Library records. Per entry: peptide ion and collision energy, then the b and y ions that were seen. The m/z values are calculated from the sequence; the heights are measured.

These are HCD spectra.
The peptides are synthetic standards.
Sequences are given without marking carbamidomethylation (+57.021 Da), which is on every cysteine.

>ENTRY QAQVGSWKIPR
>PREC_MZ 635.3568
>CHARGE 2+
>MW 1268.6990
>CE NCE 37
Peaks
peak_mz = 175.119 intensity = 15.0 label = y_1
peak_mz = 200.103 intensity = 24.0 label = b_2
peak_mz = 272.172 intensity = 57.0 label = y_2
peak_mz = 328.162 intensity = 25.0 label = b_3
peak_mz = 350.219 intensity = 2.0 label = y_5^2
peak_mz = 385.256 intensity = 20.0 label = y_3
peak_mz = 393.735 intensity = 2.0 label = y_6^2
peak_mz = 422.245 intensity = 7.0 label = y_7^2
peak_mz = 427.230 intensity = 1.0 label = b_4
peak_mz = 471.780 intensity = 5.0 label = y_8^2
peak_mz = 513.351 intensity = 19.0 label = y_4
peak_mz = 535.809 intensity = 2.0 label = y_9^2
peak_mz = 571.327 intensity = 3.0 label = y_10^2
peak_mz = 699.430 intensity = 16.0 label = y_5
peak_mz = 786.462 intensity = 17.0 label = y_6
peak_mz = 843.484 intensity = 100.0 label = y_7
peak_mz = 942.552 intensity = 46.0 label = y_8
peak_mz = 1070.611 intensity = 30.0 label = y_9
peak_mz = 1141.648 intensity = 6.0 label = y_10

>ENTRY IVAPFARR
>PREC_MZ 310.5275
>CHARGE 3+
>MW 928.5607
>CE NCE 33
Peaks
peak_mz = 175.119 intensity = 87.0 label = y_1
peak_mz = 213.160 intensity = 6.0 label = b_2
peak_mz = 275.166 intensity = 7.0 label = y_4^2
peak_mz = 323.693 intensity = 100.0 label = y_5^2
peak_mz = 359.211 intensity = 59.0 label = y_6^2
peak_mz = 402.257 intensity = 8.0 label = y_3
peak_mz = 408.746 intensity = 13.0 label = y_7^2
peak_mz = 549.326 intensity = 20.0 label = y_4
peak_mz = 646.378 intensity = 12.0 label = y_5
peak_mz = 717.415 intensity = 3.0 label = y_6

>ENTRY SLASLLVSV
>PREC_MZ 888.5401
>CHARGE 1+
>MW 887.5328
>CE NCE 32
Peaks
peak_mz = 201.123 intensity = 52.4 label = b_2
peak_mz = 205.118 intensity = 19.0 label = y_2
peak_mz = 272.160 intensity = 66.7 label = b_3
peak_mz = 304.187 intensity = 9.5 label = y_3
peak_mz = 359.193 intensity = 52.4 label = b_4
peak_mz = 417.271 intensity = 4.8 label = y_4
peak_mz = 472.277 intensity = 100.0 label = b_5
peak_mz = 585.361 intensity = 73.8 label = b_6
peak_mz = 684.429 intensity = 16.7 label = b_7
peak_mz = 771.461 intensity = 4.8 label = b_8

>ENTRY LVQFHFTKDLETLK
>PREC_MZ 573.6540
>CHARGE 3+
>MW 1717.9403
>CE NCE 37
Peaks
peak_mz = 147.113 intensity = 100.0 label = y_1
peak_mz = 213.160 intensity = 49.0 label = b_2
peak_mz = 260.197 intensity = 53.0 label = y_2
peak_mz = 341.218 intensity = 10.0 label = b_3
peak_mz = 361.245 intensity = 54.0 label = y_3
peak_mz = 490.287 intensity = 20.0 label = y_4
peak_mz = 547.808 intensity = 13.0 label = y_9^2
peak_mz = 603.371 intensity = 47.0 label = y_5
peak_mz = 616.338 intensity = 84.0 label = y_10^2
peak_mz = 689.872 intensity = 39.0 label = y_11^2
peak_mz = 718.398 intensity = 43.0 label = y_6
peak_mz = 753.901 intensity = 17.0 label = y_12^2
peak_mz = 803.435 intensity = 26.0 label = y_13^2
peak_mz = 846.493 intensity = 22.0 label = y_7
peak_mz = 947.541 intensity = 65.0 label = y_8
peak_mz = 1094.609 intensity = 76.0 label = y_9
peak_mz = 1231.668 intensity = 29.0 label = y_10

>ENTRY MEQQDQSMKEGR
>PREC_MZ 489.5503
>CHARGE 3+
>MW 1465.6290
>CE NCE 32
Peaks
peak_mz = 175.119 intensity = 13.2 label = y_1
peak_mz = 232.140 intensity = 100.0 label = y_2
peak_mz = 245.143 intensity = 7.9 label = y_4^2
peak_mz = 261.090 intensity = 68.4 label = b_2
peak_mz = 310.663 intensity = 7.9 label = y_5^2
peak_mz = 354.179 intensity = 26.3 label = y_6^2
peak_mz = 361.183 intensity = 81.6 label = y_3
peak_mz = 389.149 intensity = 7.9 label = b_3
peak_mz = 418.208 intensity = 39.5 label = y_7^2
peak_mz = 475.722 intensity = 65.8 label = y_8^2
peak_mz = 489.278 intensity = 71.0 label = y_4
peak_mz = 517.208 intensity = 2.6 label = b_4
peak_mz = 539.751 intensity = 57.9 label = y_9^2
peak_mz = 603.780 intensity = 39.5 label = y_10^2
peak_mz = 620.318 intensity = 44.7 label = y_5
peak_mz = 668.302 intensity = 79.0 label = y_11^2
peak_mz = 707.350 intensity = 92.1 label = y_6
peak_mz = 835.409 intensity = 42.1 label = y_7
peak_mz = 950.436 intensity = 68.4 label = y_8
peak_mz = 1078.495 intensity = 29.0 label = y_9

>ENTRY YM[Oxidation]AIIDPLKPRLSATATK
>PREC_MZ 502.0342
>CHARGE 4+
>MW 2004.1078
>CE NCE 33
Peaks
peak_mz = 147.113 intensity = 15.0 label = y_1
peak_mz = 248.160 intensity = 10.0 label = y_2
peak_mz = 311.106 intensity = 16.0 label = b_2
peak_mz = 319.198 intensity = 2.0 label = y_3
peak_mz = 382.143 intensity = 14.0 label = b_3
peak_mz = 420.245 intensity = 1.0 label = y_4
peak_mz = 428.266 intensity = 61.0 label = y_12^3
peak_mz = 466.609 intensity = 7.0 label = y_13^3
peak_mz = 472.780 intensity = 22.0 label = y_9^2
peak_mz = 495.227 intensity = 10.0 label = b_4
peak_mz = 504.303 intensity = 6.0 label = y_14^3
peak_mz = 536.827 intensity = 29.0 label = y_10^2
peak_mz = 541.998 intensity = 7.0 label = y_15^3
peak_mz = 565.677 intensity = 12.0 label = y_16^3
peak_mz = 593.369 intensity = 24.0 label = y_11^2
peak_mz = 614.689 intensity = 4.0 label = y_17^3
peak_mz = 641.896 intensity = 100.0 label = y_12^2
peak_mz = 691.398 intensity = 2.0 label = y_7
peak_mz = 699.409 intensity = 29.0 label = y_13^2
peak_mz = 723.338 intensity = 4.0 label = b_6
peak_mz = 755.951 intensity = 38.0 label = y_14^2
peak_mz = 812.493 intensity = 8.0 label = y_15^2
peak_mz = 848.012 intensity = 3.0 label = y_16^2
peak_mz = 944.552 intensity = 10.0 label = y_9
peak_mz = 1072.647 intensity = 2.0 label = y_10
peak_mz = 1185.731 intensity = 1.0 label = y_11
peak_mz = 1282.784 intensity = 1.0 label = y_12

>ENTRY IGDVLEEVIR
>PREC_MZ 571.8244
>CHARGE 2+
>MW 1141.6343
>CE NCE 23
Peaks
peak_mz = 171.113 intensity = 23.0 label = b_2
peak_mz = 175.119 intensity = 16.0 label = y_1
peak_mz = 286.140 intensity = 49.0 label = b_3
peak_mz = 288.203 intensity = 14.0 label = y_2
peak_mz = 379.724 intensity = 3.0 label = y_6^2
peak_mz = 385.208 intensity = 64.0 label = b_4
peak_mz = 387.271 intensity = 11.0 label = y_3
peak_mz = 429.258 intensity = 2.0 label = y_7^2
peak_mz = 486.772 intensity = 6.0 label = y_8^2
peak_mz = 498.292 intensity = 31.0 label = b_5
peak_mz = 515.282 intensity = 2.0 label = y_9^2
peak_mz = 516.314 intensity = 27.0 label = y_4
peak_mz = 627.335 intensity = 11.0 label = b_6
peak_mz = 645.357 intensity = 82.0 label = y_5
peak_mz = 756.377 intensity = 4.0 label = b_7
peak_mz = 758.441 intensity = 100.0 label = y_6
peak_mz = 855.446 intensity = 6.0 label = b_8
peak_mz = 857.509 intensity = 16.0 label = y_7
peak_mz = 968.530 intensity = 4.0 label = b_9
peak_mz = 972.536 intensity = 23.0 label = y_8
peak_mz = 1029.557 intensity = 37.0 label = y_9

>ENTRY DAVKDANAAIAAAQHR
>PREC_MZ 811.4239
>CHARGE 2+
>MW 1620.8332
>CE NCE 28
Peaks
peak_mz = 175.119 intensity = 21.0 label = y_1
peak_mz = 187.071 intensity = 23.0 label = b_2
peak_mz = 286.140 intensity = 15.0 label = b_3
peak_mz = 312.178 intensity = 13.0 label = y_2
peak_mz = 414.235 intensity = 8.0 label = b_4
peak_mz = 440.236 intensity = 14.0 label = y_3
peak_mz = 511.274 intensity = 26.0 label = y_4
peak_mz = 529.262 intensity = 37.0 label = b_5
peak_mz = 547.297 intensity = 2.0 label = y_11^2
peak_mz = 582.311 intensity = 32.0 label = y_5
peak_mz = 600.299 intensity = 25.0 label = b_6
peak_mz = 604.810 intensity = 4.0 label = y_12^2
peak_mz = 653.348 intensity = 77.0 label = y_6
peak_mz = 668.858 intensity = 100.0 label = y_13^2
peak_mz = 714.342 intensity = 11.0 label = b_7
peak_mz = 718.392 intensity = 32.0 label = y_14^2
peak_mz = 724.368 intensity = 1.0 label = b_15^2
peak_mz = 753.910 intensity = 33.0 label = y_15^2
peak_mz = 766.432 intensity = 52.0 label = y_7
peak_mz = 785.379 intensity = 12.0 label = b_8
peak_mz = 837.469 intensity = 69.0 label = y_8
peak_mz = 856.416 intensity = 9.0 label = b_9
peak_mz = 908.506 intensity = 44.0 label = y_9
peak_mz = 969.500 intensity = 11.0 label = b_10
peak_mz = 1022.549 intensity = 53.0 label = y_10
peak_mz = 1040.537 intensity = 6.0 label = b_11
peak_mz = 1093.586 intensity = 51.0 label = y_11
peak_mz = 1111.574 intensity = 4.0 label = b_12
peak_mz = 1182.611 intensity = 2.0 label = b_13
peak_mz = 1208.613 intensity = 85.0 label = y_12
peak_mz = 1310.670 intensity = 2.0 label = b_14
peak_mz = 1336.708 intensity = 18.0 label = y_13
peak_mz = 1447.729 intensity = 3.0 label = b_15

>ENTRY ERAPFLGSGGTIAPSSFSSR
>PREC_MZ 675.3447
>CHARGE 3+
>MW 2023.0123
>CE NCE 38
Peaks
peak_mz = 175.119 intensity = 14.0 label = y_1
peak_mz = 262.151 intensity = 2.0 label = y_2
peak_mz = 286.151 intensity = 2.0 label = b_2
peak_mz = 349.183 intensity = 3.0 label = y_3
peak_mz = 357.188 intensity = 6.0 label = b_3
peak_mz = 384.188 intensity = 14.0 label = y_7^2
peak_mz = 496.251 intensity = 3.0 label = y_4
peak_mz = 537.272 intensity = 2.0 label = b_11^2
peak_mz = 583.283 intensity = 14.0 label = y_5
peak_mz = 601.309 intensity = 15.0 label = b_5
peak_mz = 670.315 intensity = 30.0 label = y_6
peak_mz = 714.393 intensity = 18.0 label = b_6
peak_mz = 767.368 intensity = 100.0 label = y_7
peak_mz = 771.415 intensity = 11.0 label = b_7
peak_mz = 838.405 intensity = 46.0 label = y_8
peak_mz = 858.447 intensity = 10.0 label = b_8
peak_mz = 915.468 intensity = 6.0 label = b_9
peak_mz = 951.489 intensity = 14.0 label = y_9
peak_mz = 972.490 intensity = 13.0 label = b_10
peak_mz = 1073.537 intensity = 19.0 label = b_11
peak_mz = 1186.621 intensity = 2.0 label = b_12

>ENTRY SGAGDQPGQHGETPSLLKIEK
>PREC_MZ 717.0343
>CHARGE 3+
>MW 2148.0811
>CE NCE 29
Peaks
peak_mz = 145.061 intensity = 23.0 label = b_2
peak_mz = 147.113 intensity = 7.0 label = y_1
peak_mz = 216.098 intensity = 14.0 label = b_3
peak_mz = 273.119 intensity = 7.0 label = b_4
peak_mz = 276.155 intensity = 4.0 label = y_2
peak_mz = 388.146 intensity = 10.0 label = b_5
peak_mz = 389.239 intensity = 8.0 label = y_3
peak_mz = 464.297 intensity = 8.0 label = y_8^2
peak_mz = 514.821 intensity = 3.0 label = y_9^2
peak_mz = 516.205 intensity = 7.0 label = b_6
peak_mz = 517.334 intensity = 6.0 label = y_4
peak_mz = 611.758 intensity = 3.0 label = b_13^2
peak_mz = 630.419 intensity = 3.0 label = y_5
peak_mz = 676.383 intensity = 9.0 label = y_12^2
peak_mz = 740.412 intensity = 2.0 label = y_13^2
peak_mz = 743.503 intensity = 2.0 label = y_6
peak_mz = 768.923 intensity = 7.0 label = y_14^2
peak_mz = 816.884 intensity = 2.0 label = b_17^2
peak_mz = 817.449 intensity = 100.0 label = y_15^2
peak_mz = 830.535 intensity = 3.0 label = y_7
peak_mz = 881.478 intensity = 6.0 label = y_16^2
peak_mz = 927.587 intensity = 14.0 label = y_8
peak_mz = 935.397 intensity = 2.0 label = b_10
peak_mz = 938.992 intensity = 10.0 label = y_17^2
peak_mz = 967.503 intensity = 42.0 label = y_18^2
peak_mz = 1003.021 intensity = 13.0 label = y_19^2
peak_mz = 1028.635 intensity = 6.0 label = y_9
peak_mz = 1031.532 intensity = 3.0 label = y_20^2
peak_mz = 1121.461 intensity = 1.0 label = b_12
peak_mz = 1157.678 intensity = 2.0 label = y_10
peak_mz = 1214.699 intensity = 9.0 label = y_11
peak_mz = 1222.508 intensity = 2.0 label = b_13
peak_mz = 1351.758 intensity = 5.0 label = y_12

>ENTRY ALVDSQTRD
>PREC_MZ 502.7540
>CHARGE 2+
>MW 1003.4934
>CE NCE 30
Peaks
peak_mz = 185.128 intensity = 62.0 label = b_2
peak_mz = 284.197 intensity = 6.0 label = b_3
peak_mz = 303.646 intensity = 1.0 label = y_5^2
peak_mz = 391.194 intensity = 9.0 label = y_3
peak_mz = 399.224 intensity = 3.0 label = b_4
peak_mz = 410.693 intensity = 7.0 label = y_7^2
peak_mz = 467.235 intensity = 1.0 label = y_8^2
peak_mz = 519.252 intensity = 8.0 label = y_4
peak_mz = 606.284 intensity = 48.0 label = y_5
peak_mz = 721.311 intensity = 100.0 label = y_6
peak_mz = 820.380 intensity = 99.0 label = y_7
peak_mz = 933.464 intensity = 1.0 label = y_8

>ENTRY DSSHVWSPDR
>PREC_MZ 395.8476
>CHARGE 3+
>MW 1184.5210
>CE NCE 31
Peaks
peak_mz = 175.119 intensity = 59.0 label = y_1
peak_mz = 194.103 intensity = 28.0 label = y_3^2
peak_mz = 203.066 intensity = 6.0 label = b_2
peak_mz = 237.619 intensity = 3.0 label = y_4^2
peak_mz = 290.146 intensity = 18.0 label = y_2
peak_mz = 387.199 intensity = 100.0 label = y_3
peak_mz = 427.157 intensity = 21.0 label = b_4
peak_mz = 448.722 intensity = 7.0 label = y_7^2
peak_mz = 474.231 intensity = 53.0 label = y_4
peak_mz = 492.238 intensity = 5.0 label = y_8^2
peak_mz = 526.226 intensity = 17.0 label = b_5
peak_mz = 535.754 intensity = 3.0 label = y_9^2
peak_mz = 660.310 intensity = 51.0 label = y_5
peak_mz = 712.305 intensity = 3.0 label = b_6
peak_mz = 759.378 intensity = 30.0 label = y_6

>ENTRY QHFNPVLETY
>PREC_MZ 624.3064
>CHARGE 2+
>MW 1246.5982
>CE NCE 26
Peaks
peak_mz = 182.081 intensity = 65.0 label = y_1
peak_mz = 266.125 intensity = 7.0 label = b_2
peak_mz = 283.129 intensity = 100.0 label = y_2
peak_mz = 312.648 intensity = 9.0 label = b_5^2
peak_mz = 362.182 intensity = 21.0 label = b_6^2
peak_mz = 412.171 intensity = 10.0 label = y_3
peak_mz = 413.193 intensity = 7.0 label = b_3
peak_mz = 418.724 intensity = 22.0 label = b_7^2
peak_mz = 483.246 intensity = 31.0 label = b_8^2
peak_mz = 525.255 intensity = 17.0 label = y_4
peak_mz = 527.236 intensity = 26.0 label = b_4
peak_mz = 533.769 intensity = 16.0 label = b_9^2
peak_mz = 624.324 intensity = 63.0 label = y_5
peak_mz = 721.377 intensity = 7.0 label = y_6
peak_mz = 723.357 intensity = 59.0 label = b_6
peak_mz = 836.441 intensity = 55.0 label = b_7
peak_mz = 965.484 intensity = 89.0 label = b_8
peak_mz = 1066.532 intensity = 23.0 label = b_9